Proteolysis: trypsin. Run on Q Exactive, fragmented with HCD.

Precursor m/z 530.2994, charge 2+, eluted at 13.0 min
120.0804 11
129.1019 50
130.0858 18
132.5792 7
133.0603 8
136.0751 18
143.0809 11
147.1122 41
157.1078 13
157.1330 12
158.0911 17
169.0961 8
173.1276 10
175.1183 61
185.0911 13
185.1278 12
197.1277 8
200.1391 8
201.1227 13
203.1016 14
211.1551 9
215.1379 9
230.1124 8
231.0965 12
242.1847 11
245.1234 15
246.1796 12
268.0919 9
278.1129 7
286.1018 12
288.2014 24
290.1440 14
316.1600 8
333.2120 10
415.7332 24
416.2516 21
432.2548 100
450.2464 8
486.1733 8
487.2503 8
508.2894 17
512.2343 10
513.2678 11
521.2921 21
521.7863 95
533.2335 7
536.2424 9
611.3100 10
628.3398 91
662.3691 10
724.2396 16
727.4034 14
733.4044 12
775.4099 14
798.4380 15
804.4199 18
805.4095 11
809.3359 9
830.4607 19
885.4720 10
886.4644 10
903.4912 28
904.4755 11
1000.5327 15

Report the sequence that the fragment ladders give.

Precursor (2+) at m/z 530.2994: neutral mass 1058.584 Da.

y ions read from the C-terminal end; the starting point is water plus a proton (19.018):
y1 175.1183: +156.1005 = R
y? 432.2548: +257.1365 = a gap that fits E + K, or R + T (order open)
y? 804.4199: +372.1651 = perhaps W + W
y? 903.4912: +99.0713 = V
Step from the last y ion to MH+: 156.10 = R

b series, read from the N-terminus, beginning at a proton (1.007):
b? 628.3398: +627.3325 = an unresolved gap
b? 727.4034: +99.0636 = V
b? 798.4380: +71.0346 = A
b? 885.4720: +87.0340 = S
Gap between the last b ion and the whole peptide (MH+, less water): 156.11 = R

These singly charged ions give only part of the sequence: RV[372.1651]VASR.

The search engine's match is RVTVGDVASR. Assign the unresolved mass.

372.1651 = TVGD (calculated 372.164)
The peptide's calculated mass is 1058.583 Da.

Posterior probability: 99%
Peak assignments:
y(1)-H2O	157.11
y(1)-NH3	158.09
int VT-CO	173.13
y(1)	175.12
int VT	201.12
y(2)-NH3	245.12
y(3)-NH3	316.16
y(4)	432.25
prec-H2O++	521.29
prec-NH3++	521.79
b(6)-NH3	611.31
b(6)	628.34
b(7)	727.40
b(8)	798.44
y(8)	804.42
b(9)	885.47
y(9)-NH3	886.46
y(9)	903.49